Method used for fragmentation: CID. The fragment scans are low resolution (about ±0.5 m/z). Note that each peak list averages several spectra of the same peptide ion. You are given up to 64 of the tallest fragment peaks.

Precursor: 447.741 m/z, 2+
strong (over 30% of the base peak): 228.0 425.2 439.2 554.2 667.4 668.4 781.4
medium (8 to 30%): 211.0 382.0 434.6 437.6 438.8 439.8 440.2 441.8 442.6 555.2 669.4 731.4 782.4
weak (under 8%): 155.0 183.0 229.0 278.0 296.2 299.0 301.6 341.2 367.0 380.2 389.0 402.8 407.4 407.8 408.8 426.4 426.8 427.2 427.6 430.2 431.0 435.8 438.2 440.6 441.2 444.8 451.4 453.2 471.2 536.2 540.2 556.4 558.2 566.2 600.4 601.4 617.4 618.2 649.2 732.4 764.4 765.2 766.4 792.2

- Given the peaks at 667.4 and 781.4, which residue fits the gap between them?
  The step is 114.0; asparagine (N) has residue mass 114.0 and matches it.

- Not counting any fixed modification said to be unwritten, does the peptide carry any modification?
  Negative.

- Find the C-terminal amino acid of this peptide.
  It is lysine (K).

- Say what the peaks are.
  - y3, 425.2
- y4, 554.2
- y5, 667.4
- y6, 781.4
- b2, 228.0
- b3, 341.2
- b5, 617.4
- y4-H2O, 536.2
- y6-NH3, 764.4
- b2-NH3, 211.0
- b4-NH3, 453.2
- b6-NH3, 731.4
- p-H2O^2, 439.2
- y3 isotope, 426.4
- y4 isotope, 555.2
- y5 isotope, 668.4
- b6-NH3 isotope, 732.4
- y6 isotope, 782.4

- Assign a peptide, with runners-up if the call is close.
  INIEFMK
Reliability: high
Not ruled out: none

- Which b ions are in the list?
  b2, b3 and b5.

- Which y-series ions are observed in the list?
  y3, y4, y5 and y6.

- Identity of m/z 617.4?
  Peak at m/z 617.4, assigned b5: the first 5 residues (INIEF), charge 1+.